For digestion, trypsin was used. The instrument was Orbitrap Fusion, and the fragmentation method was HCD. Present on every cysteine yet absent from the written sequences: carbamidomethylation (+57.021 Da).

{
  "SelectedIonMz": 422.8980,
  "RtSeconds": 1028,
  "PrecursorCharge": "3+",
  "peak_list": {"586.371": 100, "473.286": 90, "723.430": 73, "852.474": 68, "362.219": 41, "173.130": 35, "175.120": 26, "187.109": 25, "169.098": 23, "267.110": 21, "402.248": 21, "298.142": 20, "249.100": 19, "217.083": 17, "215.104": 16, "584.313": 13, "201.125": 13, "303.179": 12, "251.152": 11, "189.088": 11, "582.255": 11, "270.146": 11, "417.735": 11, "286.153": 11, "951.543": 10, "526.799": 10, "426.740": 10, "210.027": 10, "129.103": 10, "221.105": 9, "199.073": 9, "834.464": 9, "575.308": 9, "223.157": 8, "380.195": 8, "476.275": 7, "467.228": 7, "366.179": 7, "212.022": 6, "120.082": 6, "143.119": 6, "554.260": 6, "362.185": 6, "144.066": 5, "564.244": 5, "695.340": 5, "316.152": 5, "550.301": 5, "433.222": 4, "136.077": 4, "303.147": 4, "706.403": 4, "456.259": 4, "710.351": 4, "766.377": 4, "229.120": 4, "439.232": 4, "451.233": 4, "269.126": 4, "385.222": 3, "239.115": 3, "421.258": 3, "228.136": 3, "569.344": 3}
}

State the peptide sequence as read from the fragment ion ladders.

Precursor m/z 422.8980, charge 3+, neutral mass 1265.672 Da.

y series (read from the C-terminus; start 19.018, water plus a proton):
y1 175.120: +156.102 = R
y2 303.179: +128.059 = Q
y3 402.248: +99.069 = V
y4 473.286: +71.038 = A
y5 586.371: +113.085 = L/I
y6 723.430: +137.059 = H
y7 852.474: +129.044 = E
y8 951.543: +99.069 = V
Intact peptide (MH+) less the final y ion: 315.14 = a mass that would fit E + W

b series read N-terminus first; origin at a proton (1.007):
b2 215.104: +214.097 = a mass that would fit D + V
b3 316.152: +101.048 = T

Sequence with mass gaps: <214.097>TVEHLAVQR. Read L as L or I.

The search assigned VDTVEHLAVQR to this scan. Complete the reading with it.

214.097: VD, 214.095 by calculation
The whole peptide comes to 1265.673 Da, against 1265.672 measured.

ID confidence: 0.99
Assignments:
175.120 y_1+
303.179 y_2+
402.248 y_3+
473.286 y_4+
586.371 y_5+
723.430 y_6+
362.219 y_6++
852.474 y_7+
426.740 y_7++
951.543 y_8+
476.275 y_8++
526.799 y_9++
584.313 y_10++
215.104 b_2+
316.152 b_3+
286.153 y_2-NH3+
385.222 y_3-NH3+
456.259 y_4-NH3+
569.344 y_5-NH3+
706.403 y_6-NH3+
834.464 y_7-H2O+
417.735 y_7-H2O++
575.308 y_10-H2O++
298.142 b_3-H2O+
187.109 a_2+
173.130 int. TV-CO
189.088 int. DT-CO
199.073 int. DT-H2O
201.125 int. TV
217.083 int. DT
223.157 int. HL-CO
228.136 int. VQ
229.120 int. VE
239.115 int. EH-CO
249.100 int. EH-H2O
251.152 int. HL
267.110 int. EH
362.185 int. EHL-H2O
366.179 int. VEH
380.195 int. EHL
421.258 int. HLAV
451.233 int. EHLA
467.228 int. TVEH